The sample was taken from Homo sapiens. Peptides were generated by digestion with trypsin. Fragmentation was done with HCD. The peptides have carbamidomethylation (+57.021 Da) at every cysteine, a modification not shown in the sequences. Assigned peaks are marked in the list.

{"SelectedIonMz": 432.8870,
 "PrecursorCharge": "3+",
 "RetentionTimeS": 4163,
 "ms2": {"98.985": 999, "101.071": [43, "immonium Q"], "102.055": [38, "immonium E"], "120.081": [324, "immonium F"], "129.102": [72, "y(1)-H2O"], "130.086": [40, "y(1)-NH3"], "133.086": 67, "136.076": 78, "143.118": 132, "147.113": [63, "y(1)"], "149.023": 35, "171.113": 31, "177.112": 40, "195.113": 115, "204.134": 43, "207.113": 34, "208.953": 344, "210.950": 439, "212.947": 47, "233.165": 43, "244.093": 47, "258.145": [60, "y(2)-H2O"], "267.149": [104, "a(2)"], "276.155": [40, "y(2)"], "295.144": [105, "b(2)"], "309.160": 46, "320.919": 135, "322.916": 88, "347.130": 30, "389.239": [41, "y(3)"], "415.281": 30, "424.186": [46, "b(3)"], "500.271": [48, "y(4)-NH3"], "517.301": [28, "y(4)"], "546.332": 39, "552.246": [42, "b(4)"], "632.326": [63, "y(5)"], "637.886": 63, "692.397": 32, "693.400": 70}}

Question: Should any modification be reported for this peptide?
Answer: No, none to report.

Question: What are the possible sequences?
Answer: FFEQLDQIEK, high